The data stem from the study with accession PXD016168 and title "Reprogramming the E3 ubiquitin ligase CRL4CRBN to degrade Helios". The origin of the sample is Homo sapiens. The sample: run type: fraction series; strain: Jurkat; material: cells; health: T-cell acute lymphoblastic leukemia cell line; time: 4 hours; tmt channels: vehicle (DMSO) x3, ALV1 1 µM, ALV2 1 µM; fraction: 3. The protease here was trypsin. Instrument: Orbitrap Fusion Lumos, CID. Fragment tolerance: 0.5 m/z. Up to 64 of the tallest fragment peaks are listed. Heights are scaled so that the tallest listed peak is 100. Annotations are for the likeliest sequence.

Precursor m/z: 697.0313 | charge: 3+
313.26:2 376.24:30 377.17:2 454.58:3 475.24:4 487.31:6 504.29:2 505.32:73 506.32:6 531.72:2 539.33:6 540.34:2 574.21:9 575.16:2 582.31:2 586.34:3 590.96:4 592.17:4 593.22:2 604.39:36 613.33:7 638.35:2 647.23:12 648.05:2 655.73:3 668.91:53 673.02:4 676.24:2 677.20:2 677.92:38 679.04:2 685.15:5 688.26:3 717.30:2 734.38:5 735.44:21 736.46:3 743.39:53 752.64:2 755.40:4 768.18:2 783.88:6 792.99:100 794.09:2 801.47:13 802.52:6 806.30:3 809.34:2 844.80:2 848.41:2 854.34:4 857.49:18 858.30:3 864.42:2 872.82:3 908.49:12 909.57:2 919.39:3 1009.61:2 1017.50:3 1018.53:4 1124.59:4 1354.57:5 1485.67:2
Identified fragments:
376.24  y_1 +K[+229.1629]
505.32  y_2 +E
604.39  y_3 +V
735.44  y_4 +M
864.42  y_5 +E
809.34  b_5
908.49  b_6 +V
1009.61  b_7 +T
1124.59  b_8 +D
613.33  b_9 2+ +T
1354.57  b_10 +E
677.92  b_10 2+
1485.67  b_11 +M
743.39  b_11 2+
792.99  b_12 2+ +V
857.49  b_13 2+ +E
487.31  y_2-H2O
586.34  y_3-H2O
582.31  y_8-H2O 2+
668.91  b_10-H2O 2+
734.38  b_11-H2O 2+
783.88  b_12-H2O 2+
848.41  b_13-H2O 2+
377.17  y_1 13C
506.32  y_2 13C
736.46  y_4 13C
909.57  b_6 13C
Best candidate: [+229.1629]-SIYDTVTDTEMVEK[+229.1629] (secure)
Modifications: a TMT 6/10/11-plex tag on the N-terminus and a TMT 6/10/11-plex tag on K14; Molecular formula: C85[13C]8H151N17[15N]2O32S; Precursor error: +0.9 ppm; Explained intensity: 79%; Bond coverage: 9 of 13; Source protein: Unconventional myosin-VIIb (MYO7B, Q6PIF6); Position in protein: 904-917; Protein's organism: Homo sapiens; Neutral mass: 2088.072 Da